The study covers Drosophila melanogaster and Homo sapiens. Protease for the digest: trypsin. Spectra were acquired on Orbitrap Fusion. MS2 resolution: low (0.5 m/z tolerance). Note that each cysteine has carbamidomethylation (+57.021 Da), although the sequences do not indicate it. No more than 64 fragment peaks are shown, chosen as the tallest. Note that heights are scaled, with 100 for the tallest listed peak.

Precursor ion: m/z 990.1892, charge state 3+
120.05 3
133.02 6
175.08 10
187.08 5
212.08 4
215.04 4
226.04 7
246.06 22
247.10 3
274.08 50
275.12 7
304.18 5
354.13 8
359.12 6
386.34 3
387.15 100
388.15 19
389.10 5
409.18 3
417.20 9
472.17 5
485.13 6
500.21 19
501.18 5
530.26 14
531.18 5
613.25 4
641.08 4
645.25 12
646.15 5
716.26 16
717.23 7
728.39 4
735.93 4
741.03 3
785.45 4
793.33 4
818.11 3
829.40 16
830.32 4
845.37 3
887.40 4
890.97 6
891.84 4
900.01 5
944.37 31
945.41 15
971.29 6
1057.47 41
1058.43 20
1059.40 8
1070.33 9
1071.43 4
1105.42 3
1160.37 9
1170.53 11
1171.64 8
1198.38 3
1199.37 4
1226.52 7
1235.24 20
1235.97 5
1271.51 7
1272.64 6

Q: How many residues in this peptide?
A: It has 25 residues.

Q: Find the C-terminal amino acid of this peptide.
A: The residue is arginine (R).

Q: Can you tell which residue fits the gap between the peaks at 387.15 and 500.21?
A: Gap of 113.06 observed, consistent with residue mass 113.08 for leucine or isoleucine (L/I).

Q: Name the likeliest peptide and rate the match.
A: CLLLPQQMKDENVQTIIDLADILER [high]

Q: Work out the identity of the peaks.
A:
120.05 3 none
133.02 6 a1
175.08 10 y1
187.08 5 none
212.08 4 none
215.04 4 none
226.04 7 none
246.06 22 a2
247.10 3 none
274.08 50 b2
275.12 7 none
304.18 5 y2
354.13 8 none
359.12 6 a3
386.34 3 none
387.15 100 b3
388.15 19 b3 13C
389.10 5 none
409.18 3 none
417.20 9 y3
472.17 5 none
485.13 6 none
500.21 19 b4
501.18 5 b4 13C
530.26 14 y4
531.18 5 y4 13C
613.25 4 none
641.08 4 none
645.25 12 y5
646.15 5 y5 13C
716.26 16 y6
717.23 7 y6 13C
728.39 4 none
735.93 4 b12(2+)
741.03 3 none
785.45 4 none
793.33 4 none
818.11 3 none
829.40 16 y7
830.32 4 y7 13C
845.37 3 none
887.40 4 none
890.97 6 none
891.84 4 none
900.01 5 b15(2+)
944.37 31 y8
945.41 15 y8 13C
971.29 6 none
1057.47 41 y9
1058.43 20 none
1059.40 8 none
1070.33 9 b18(2+)
1071.43 4 none
1105.42 3 none
1160.37 9 none
1170.53 11 y10
1171.64 8 y10 13C
1198.38 3 none
1199.37 4 none
1226.52 7 none
1235.24 20 y21(2+)
1235.97 5 none
1271.51 7 y11
1272.64 6 y11 13C

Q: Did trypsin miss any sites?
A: 1 skipped, after K9.

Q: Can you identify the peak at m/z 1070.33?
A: mz=1070.33; ion=b18(2+); description=the first 18 residues (CLLLPQQMKDENVQTIID), charge 2+

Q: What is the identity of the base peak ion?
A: You are looking at b3 at m/z 387.15, which corresponds to the first 3 residues (CLL), charge 1+.